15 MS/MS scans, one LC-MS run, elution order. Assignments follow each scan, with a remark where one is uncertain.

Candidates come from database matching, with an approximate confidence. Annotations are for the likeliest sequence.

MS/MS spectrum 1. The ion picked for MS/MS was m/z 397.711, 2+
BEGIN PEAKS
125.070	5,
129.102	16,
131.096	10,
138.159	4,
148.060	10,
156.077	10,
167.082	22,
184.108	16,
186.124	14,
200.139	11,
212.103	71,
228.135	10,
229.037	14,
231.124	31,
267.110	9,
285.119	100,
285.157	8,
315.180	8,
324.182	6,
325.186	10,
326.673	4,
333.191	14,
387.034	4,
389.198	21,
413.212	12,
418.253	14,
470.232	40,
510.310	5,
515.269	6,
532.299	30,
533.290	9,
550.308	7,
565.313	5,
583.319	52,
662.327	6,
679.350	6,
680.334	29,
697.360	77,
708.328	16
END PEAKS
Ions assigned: 148.06 y(1) | 285.12 y(2) | 413.21 y(3) | 470.23 y(4) | 583.32 y(5) | 697.36 y(6) | 212.10 b(2) | 325.19 b(3) | 324.18 b(6)++ | 267.11 y(2)-H2O | 565.31 y(5)-H2O | 679.35 y(6)-H2O | 680.33 y(6)-NH3 | 315.18 b(6)-H2O++ | 184.11 a(2) | 389.20 precursor-NH3++ | 186.12 internal GK | 200.14 internal NL-CO | 228.14 internal NL | 285.16 internal NLG
Possible peptides:
#1 PNLGKHE - high
Share of listed intensity explained: 69%

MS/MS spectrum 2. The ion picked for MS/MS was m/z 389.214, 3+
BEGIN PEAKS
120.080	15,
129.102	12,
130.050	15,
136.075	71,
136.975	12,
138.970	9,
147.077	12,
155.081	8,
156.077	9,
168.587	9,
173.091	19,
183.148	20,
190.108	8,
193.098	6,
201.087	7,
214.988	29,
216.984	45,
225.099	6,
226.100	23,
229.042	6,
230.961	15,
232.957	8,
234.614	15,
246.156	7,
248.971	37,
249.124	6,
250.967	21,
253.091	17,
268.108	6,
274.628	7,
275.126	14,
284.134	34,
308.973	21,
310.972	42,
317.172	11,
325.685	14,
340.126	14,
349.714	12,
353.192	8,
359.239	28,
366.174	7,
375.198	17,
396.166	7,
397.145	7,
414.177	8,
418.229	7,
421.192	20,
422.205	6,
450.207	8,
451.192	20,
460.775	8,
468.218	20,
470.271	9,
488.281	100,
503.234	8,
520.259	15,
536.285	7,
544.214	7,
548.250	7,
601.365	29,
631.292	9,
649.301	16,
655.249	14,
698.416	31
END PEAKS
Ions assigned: 359.24 y(3) | 488.28 y(4) | 601.37 y(5) | 698.42 y(6) | 349.71 y(6)++ | 353.19 b(3) | 468.22 b(4) | 234.61 b(4)++ | 470.27 y(4)-H2O | 168.59 b(3)-NH3++ | 450.21 b(4)-H2O | 451.19 b(4)-NH3 | 226.10 b(4)-NH3++ | 548.25 b(5)-NH3 | 274.63 b(5)-NH3++ | 340.13 internal SHD
Possible peptides:
#1 KSHDPIEARL - high
Share of listed intensity explained: 32%

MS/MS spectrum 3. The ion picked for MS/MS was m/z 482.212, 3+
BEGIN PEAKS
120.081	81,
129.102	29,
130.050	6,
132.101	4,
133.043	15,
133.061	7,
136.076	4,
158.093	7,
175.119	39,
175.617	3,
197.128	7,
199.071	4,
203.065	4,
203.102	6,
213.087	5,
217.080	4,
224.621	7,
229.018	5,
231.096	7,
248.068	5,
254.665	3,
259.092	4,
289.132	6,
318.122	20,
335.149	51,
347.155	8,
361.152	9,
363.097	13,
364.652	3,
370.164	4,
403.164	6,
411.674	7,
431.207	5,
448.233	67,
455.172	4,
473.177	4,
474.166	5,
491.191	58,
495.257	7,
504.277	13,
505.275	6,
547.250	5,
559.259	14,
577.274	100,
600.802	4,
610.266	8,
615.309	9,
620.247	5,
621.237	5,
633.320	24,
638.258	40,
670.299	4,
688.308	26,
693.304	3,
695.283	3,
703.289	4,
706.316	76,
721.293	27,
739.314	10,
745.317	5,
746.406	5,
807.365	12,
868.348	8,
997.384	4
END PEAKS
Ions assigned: 175.12 y(1) | 335.15 y(2) | 448.23 y(3) | 224.62 y(3)++ | 577.27 y(4) | 706.32 y(5) | 807.37 y(6) | 289.13 b(2) | 491.19 b(4) | 638.26 b(5) | 739.31 b(6) | 868.35 b(7) | 997.38 b(8) | 158.09 y(1)-NH3 | 318.12 y(2)-NH3 | 431.21 y(3)-NH3 | 559.26 y(4)-H2O | 688.31 y(5)-H2O | 473.18 b(4)-H2O | 474.17 b(4)-NH3 | 620.25 b(5)-H2O | 621.24 b(5)-NH3 | 721.29 b(6)-H2O | 361.15 b(6)-H2O++ | 610.27 a(5) | 203.07 internal SD | 203.10 internal TE-CO | 213.09 internal TE-H2O | 231.10 internal TE | 248.07 internal C[Carbamidomethyl]S | 259.09 internal EE | 363.10 internal C[Carbamidomethyl]SD | 403.16 internal EIC[Carbamidomethyl] | 120.08 immonium F | 133.04 immonium C(cam)
Possible peptides:
#1 KC[Carbamidomethyl]SDFTEEIC[Carbamidomethyl]R - high
Share of listed intensity explained: 80%

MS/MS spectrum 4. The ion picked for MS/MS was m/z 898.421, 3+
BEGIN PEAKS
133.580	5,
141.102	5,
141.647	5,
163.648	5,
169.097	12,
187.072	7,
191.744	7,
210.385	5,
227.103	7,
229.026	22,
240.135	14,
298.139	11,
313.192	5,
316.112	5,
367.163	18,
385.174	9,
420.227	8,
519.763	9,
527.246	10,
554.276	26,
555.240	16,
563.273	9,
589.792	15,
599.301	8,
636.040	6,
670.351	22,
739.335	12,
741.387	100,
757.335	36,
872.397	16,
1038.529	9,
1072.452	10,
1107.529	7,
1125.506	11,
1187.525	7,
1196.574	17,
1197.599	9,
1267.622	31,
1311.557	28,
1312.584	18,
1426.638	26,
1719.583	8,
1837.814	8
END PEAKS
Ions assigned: 872.40 y(8) | 1187.53 y(11) | 1426.64 y(14) | 670.35 b(7) | 741.39 b(8) | 1038.53 b(11) | 519.76 b(11)++ | 563.27 b(12)++ | 1196.57 b(13) | 1267.62 b(14) | 227.10 y(2)-H2O | 757.34 y(7)-H2O | 1311.56 y(13)-H2O | 1837.81 y(19)-H2O | 240.14 b(2)-NH3 | 1107.53 b(12)-H2O | 554.28 b(12)-H2O++ | 589.79 b(13)-H2O++ | 141.10 internal AP-CO | 169.10 internal AP | 187.07 internal GE | 298.14 internal PAE | 316.11 internal GEE | 385.17 internal PAES | 527.25 internal PAESAA | 555.24 internal PAAGEE
Possible peptides:
#1 [Carbamidomethyl]-KAAEAAAAPAESAAPAAGEEPSKEEGEP - very low

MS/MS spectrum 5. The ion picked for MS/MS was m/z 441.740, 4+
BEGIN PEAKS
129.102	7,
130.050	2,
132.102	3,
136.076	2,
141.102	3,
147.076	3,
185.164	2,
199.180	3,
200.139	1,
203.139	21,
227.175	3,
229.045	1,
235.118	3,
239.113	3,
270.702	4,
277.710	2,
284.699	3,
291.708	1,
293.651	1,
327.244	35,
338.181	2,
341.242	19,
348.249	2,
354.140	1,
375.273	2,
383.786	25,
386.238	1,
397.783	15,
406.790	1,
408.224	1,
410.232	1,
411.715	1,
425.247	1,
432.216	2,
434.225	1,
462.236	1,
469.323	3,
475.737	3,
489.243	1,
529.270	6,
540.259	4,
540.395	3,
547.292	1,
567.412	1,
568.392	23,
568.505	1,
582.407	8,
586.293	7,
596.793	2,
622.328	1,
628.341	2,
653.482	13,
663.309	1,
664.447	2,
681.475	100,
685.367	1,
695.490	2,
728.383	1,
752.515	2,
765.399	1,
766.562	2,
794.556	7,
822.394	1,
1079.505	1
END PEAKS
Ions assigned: none made
Possible peptides: unassigned

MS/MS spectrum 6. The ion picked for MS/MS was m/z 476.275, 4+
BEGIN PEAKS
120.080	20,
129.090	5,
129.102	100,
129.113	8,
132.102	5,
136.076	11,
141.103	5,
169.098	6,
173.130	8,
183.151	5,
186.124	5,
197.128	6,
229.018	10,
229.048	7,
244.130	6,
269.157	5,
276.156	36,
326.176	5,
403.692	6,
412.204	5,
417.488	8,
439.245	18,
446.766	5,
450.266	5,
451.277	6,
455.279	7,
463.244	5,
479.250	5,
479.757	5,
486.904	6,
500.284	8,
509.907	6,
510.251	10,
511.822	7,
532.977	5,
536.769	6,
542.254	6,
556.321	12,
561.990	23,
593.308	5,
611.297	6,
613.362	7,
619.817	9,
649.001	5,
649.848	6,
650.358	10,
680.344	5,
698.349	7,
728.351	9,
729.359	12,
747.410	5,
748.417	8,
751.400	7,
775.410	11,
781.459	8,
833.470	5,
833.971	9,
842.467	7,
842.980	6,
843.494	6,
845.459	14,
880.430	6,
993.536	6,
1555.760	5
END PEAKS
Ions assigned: 751.40 y(7) | 993.54 y(9) | 613.36 b(5) | 781.46 b(7) | 455.28 b(8)++ | 511.82 b(9)++ | 532.98 b(14)+++ | 842.47 b(15)++ | 561.99 b(15)+++ | 446.77 b(8)-NH3++ | 833.47 b(15)-H2O++ | 833.97 b(15)-NH3++ | 120.08 immonium F | 129.11 immonium R
Possible peptides:
#1 KVK[Carbamidomethyl]AEPAKIEAFRASLS - very low
#2 KVKAE[Carbamidomethyl]PAKIEAFRASLS - very low
#3 [Carbamidomethyl]-KVKAEPAKIEAFRASLS - very low
#4 K[Carbamidomethyl]VKAEPAKIEAFRASLS - very low
Localization is not certain.

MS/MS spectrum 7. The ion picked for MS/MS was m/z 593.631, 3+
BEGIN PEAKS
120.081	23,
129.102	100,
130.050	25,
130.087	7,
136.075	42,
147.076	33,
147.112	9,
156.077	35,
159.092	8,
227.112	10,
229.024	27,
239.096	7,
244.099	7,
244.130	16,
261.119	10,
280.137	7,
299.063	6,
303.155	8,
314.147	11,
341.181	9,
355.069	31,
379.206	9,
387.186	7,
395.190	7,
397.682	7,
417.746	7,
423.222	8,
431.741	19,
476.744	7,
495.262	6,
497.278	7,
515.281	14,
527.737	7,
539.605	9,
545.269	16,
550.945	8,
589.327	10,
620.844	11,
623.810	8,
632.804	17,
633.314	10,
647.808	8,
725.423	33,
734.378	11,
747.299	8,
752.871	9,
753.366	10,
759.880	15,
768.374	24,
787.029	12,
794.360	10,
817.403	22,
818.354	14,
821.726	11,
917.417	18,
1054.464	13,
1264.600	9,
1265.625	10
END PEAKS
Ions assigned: 147.08 y(1) | 261.12 y(2) | 747.30 y(6) | 818.35 y(7) | 917.42 y(8) | 1054.46 y(9) | 527.74 y(9)++ | 1264.60 y(11) | 632.80 y(11)++ | 768.37 y(14)++ | 244.13 b(2) | 515.28 b(5) | 725.42 b(7) | 431.74 b(8)++ | 620.84 b(12)++ | 759.88 b(14)++ | 130.05 y(1)-NH3 | 623.81 y(11)-H2O++ | 497.28 b(5)-H2O | 423.22 b(8)-NH3++ | 379.21 internal HVAA | 387.19 internal N[Deamidated]GLT | 136.08 immonium Y
Possible peptides:
#1 KN[Deamidated]GLTPLHVAAHYDNQ - high
Share of listed intensity explained: 43%

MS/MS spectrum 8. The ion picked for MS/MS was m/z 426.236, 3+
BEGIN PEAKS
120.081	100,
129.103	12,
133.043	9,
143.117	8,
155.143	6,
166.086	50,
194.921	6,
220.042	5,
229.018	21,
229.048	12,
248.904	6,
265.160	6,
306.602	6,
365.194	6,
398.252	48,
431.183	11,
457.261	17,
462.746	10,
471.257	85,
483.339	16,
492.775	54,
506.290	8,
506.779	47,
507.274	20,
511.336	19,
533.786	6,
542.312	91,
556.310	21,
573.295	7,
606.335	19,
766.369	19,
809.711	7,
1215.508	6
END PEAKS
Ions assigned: 166.09 y(1) | 606.34 y(5) | 766.37 y(6) | 398.25 b(4) | 511.34 b(5) | 471.26 b(8)++ | 506.78 b(9)++ | 556.31 b(10)++ | 462.75 b(8)-NH3++ | 483.34 a(5) | 431.18 internal C[Carbamidomethyl]NR | 120.08 immonium F | 133.04 immonium C(cam)
Possible peptides:
#1 RIAGLC[Carbamidomethyl]NRAVF - high
Share of listed intensity explained: 60%

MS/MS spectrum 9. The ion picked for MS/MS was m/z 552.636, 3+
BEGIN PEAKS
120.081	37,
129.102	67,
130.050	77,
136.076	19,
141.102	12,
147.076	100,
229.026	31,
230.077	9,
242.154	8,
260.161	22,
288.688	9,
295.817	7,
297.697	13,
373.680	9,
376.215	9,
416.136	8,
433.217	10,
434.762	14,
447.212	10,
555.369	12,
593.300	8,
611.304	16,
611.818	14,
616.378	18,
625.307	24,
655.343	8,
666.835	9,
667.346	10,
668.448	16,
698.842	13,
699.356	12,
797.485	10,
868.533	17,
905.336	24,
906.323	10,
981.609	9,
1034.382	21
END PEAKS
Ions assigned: 147.08 y(1) | 260.16 y(2) | 555.37 b(5) | 668.45 b(6) | 797.49 b(7) | 868.53 b(8) | 434.76 b(8)++ | 981.61 b(9) | 130.05 y(1)-NH3
Possible peptides:
#1 KK[Carbamidomethyl]VAAIEALNDGELQ - low
#2 [Carbamidomethyl]-KKVAAIEALNDGELQ - very low
Localization is not certain.

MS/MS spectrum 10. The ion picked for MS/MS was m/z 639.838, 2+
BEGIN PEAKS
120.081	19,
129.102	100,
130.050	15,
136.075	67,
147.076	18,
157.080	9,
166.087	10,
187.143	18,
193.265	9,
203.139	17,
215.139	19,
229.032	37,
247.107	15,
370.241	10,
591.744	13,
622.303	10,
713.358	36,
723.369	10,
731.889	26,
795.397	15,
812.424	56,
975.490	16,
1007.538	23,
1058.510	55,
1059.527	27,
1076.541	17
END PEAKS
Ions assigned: 203.14 y(2) | 370.24 b(3) | 713.36 b(6) | 812.42 b(7) | 975.49 b(8) | 1076.54 b(9) | 795.40 b(7)-NH3 | 187.14 internal TI-CO | 215.14 internal TI | 136.08 immonium Y
Possible peptides:
#1 KLQN[Deamidated]NNVYTIA - low
#2 KLQNNN[Deamidated]VYTIA - very low
#3 KLQNN[Deamidated]NVYTIA - very low
Localization is not certain.

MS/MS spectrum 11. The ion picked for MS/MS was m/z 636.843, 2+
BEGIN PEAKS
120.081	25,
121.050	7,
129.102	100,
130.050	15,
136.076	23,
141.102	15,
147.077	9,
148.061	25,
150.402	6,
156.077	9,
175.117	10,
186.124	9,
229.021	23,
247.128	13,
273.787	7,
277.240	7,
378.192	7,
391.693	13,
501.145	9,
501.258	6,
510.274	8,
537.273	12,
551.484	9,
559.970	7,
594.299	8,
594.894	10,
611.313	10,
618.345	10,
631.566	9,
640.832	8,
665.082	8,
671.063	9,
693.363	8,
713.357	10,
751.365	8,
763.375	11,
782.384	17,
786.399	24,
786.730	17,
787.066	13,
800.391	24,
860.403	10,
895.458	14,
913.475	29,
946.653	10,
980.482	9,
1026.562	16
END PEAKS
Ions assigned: 148.06 y(1) | 247.13 y(2) | 713.36 b(7) | 800.39 b(8) | 913.48 b(9) | 1026.56 b(10) | 130.05 y(1)-H2O | 782.38 b(8)-H2O | 391.69 b(8)-H2O++ | 895.46 b(9)-H2O
Possible peptides:
#1 K[Carbamidomethyl]NAGVEGSLIVE - very low
#2 KNAGVE[Carbamidomethyl]GSLIVE - very low
#3 [Carbamidomethyl]-KNAGVEGSLIVE - very low
Localization is not certain.

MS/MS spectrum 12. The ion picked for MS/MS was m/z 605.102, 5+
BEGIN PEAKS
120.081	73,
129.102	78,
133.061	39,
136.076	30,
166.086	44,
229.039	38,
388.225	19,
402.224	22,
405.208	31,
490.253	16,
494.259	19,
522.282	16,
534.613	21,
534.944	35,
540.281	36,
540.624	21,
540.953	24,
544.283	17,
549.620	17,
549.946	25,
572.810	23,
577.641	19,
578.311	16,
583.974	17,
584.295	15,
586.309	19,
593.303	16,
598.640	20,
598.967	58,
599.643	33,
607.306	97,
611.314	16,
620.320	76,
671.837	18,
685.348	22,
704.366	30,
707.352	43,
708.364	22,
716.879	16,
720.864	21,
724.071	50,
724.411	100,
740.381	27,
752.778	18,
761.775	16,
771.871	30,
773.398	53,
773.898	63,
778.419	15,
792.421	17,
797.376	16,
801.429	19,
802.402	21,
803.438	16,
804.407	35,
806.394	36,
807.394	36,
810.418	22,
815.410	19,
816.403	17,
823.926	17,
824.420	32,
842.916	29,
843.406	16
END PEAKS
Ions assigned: 494.26 y(8)++ | 607.31 y(10)++ | 405.21 y(10)+++ | 671.84 y(11)++ | 707.35 y(12)++ | 771.87 y(13)++ | 807.39 y(14)++ | 842.92 y(15)++ | 620.32 b(12)++ | 704.37 b(14)++ | 804.41 b(16)++ | 611.31 b(12)-H2O++ | 120.08 immonium F
Possible peptides:
#1 KTLPN[Deamidated]GRDALDGPAAEAEPEHSFDGLRR as its M+1 isotope - fairly high
Share of listed intensity explained: 28%

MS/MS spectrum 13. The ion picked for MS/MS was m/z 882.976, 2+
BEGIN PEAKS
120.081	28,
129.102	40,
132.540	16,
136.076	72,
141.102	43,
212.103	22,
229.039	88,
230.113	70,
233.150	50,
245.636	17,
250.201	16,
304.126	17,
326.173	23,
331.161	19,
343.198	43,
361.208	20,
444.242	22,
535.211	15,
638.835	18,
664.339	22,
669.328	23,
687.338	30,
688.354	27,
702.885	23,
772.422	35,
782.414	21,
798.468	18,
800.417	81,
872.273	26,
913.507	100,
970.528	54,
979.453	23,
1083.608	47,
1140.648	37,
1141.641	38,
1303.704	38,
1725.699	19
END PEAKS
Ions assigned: none made
Possible peptides: no confident match

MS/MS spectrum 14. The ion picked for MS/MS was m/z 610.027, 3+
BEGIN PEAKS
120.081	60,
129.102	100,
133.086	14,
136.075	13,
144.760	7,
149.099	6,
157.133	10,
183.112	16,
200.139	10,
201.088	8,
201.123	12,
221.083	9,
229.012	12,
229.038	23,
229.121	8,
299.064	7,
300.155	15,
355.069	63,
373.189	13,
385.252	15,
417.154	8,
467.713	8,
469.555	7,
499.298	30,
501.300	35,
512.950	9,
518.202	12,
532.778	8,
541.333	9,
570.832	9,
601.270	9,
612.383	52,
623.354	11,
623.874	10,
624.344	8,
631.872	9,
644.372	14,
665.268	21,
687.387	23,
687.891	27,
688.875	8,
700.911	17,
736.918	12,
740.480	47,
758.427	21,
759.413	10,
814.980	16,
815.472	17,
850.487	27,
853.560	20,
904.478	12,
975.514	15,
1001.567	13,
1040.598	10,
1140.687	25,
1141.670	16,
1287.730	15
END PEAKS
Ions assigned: 385.25 y(3) | 499.30 y(4) | 612.38 y(5) | 740.48 y(6) | 853.56 y(7) | 1140.69 y(10) | 570.83 y(10)++ | 1287.73 y(11) | 644.37 y(11)++ | 700.91 y(12)++ | 758.43 y(13)++ | 814.98 y(14)++ | 850.49 y(15)++ | 200.14 b(2) | 541.33 b(5) | 904.48 b(8) | 975.51 b(9) | 183.11 b(2)-NH3 | 300.16 internal AID | 120.08 immonium F
Possible peptides:
#1 KAIDLFTDAIKLNPRL - high
Share of listed intensity explained: 43%

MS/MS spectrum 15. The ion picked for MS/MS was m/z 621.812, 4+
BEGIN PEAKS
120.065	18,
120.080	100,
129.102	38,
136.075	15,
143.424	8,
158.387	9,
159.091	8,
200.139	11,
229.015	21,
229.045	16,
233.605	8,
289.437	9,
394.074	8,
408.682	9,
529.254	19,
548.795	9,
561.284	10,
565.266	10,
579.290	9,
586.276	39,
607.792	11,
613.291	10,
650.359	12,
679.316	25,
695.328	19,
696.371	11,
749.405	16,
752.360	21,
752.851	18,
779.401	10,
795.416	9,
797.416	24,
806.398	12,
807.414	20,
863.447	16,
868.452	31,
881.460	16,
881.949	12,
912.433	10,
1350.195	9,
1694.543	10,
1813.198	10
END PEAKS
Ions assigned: 120.07 y(1) | 797.42 y(7) | 868.45 y(8) | 408.68 b(7)++ | 529.25 b(9)++ | 586.28 b(10)++ | 695.33 b(12)++ | 752.36 b(13)++ | 650.36 y(6)-H2O | 779.40 y(7)-H2O | 613.29 b(11)-NH3++ | 120.08 immonium F | 136.08 immonium Y
Possible peptides:
#1 KSN[Deamidated]AHYNLQNAFNLAEQHLGLT - low
#2 KSNAHYN[Deamidated]LQNAFNLAEQHLGLT - low
Localization is not certain.

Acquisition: The sample material stems from Homo sapiens. The sample: material: frontal cortex; clinical group: Alzheimer's disease. Protease for the digest: Lys-N. Run on Orbitrap Eclipse, fragmented with HCD.